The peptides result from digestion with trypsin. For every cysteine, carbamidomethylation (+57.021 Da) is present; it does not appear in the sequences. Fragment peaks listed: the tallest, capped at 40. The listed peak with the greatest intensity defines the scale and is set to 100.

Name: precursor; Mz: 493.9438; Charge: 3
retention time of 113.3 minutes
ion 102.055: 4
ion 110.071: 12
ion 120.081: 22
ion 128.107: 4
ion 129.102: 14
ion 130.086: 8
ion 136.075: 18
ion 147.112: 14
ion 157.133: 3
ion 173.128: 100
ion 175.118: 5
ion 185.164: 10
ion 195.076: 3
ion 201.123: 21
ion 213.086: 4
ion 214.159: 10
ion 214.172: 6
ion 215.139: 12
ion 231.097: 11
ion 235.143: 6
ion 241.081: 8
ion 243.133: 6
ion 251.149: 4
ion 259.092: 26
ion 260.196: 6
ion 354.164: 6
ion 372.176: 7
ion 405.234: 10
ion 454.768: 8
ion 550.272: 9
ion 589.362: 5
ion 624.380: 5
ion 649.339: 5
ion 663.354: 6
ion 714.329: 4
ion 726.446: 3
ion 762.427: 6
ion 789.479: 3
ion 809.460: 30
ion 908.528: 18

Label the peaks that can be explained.
102.055 -> Imm-E, 110.071 -> Imm-H, 129.102 -> y1-H2O, 130.086 -> y1-NH3, 147.112 -> y1, 173.128 -> a2, 201.123 -> b2, 215.139 -> int LE-CO, 231.097 -> int EE-CO, 241.081 -> int EE-H2O, 243.133 -> int LE, 251.149 -> int HL, 259.092 -> int EE, 260.196 -> y2, 354.164 -> int LEE-H2O, 372.176 -> int LEE, 405.234 -> y7++, 454.768 -> y8++, 624.380 -> y5, 809.460 -> y7, 908.528 -> y8

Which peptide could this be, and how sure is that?
1. SLEEIVGQNHLLK (confidence 99%)

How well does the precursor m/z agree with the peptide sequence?
The deviation from the calculated m/z of 493.9437 is +0.2 ppm.

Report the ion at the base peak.
The signal at m/z 173.128 is annotated a2: the first 2 residues (SL), charge 1+, minus CO.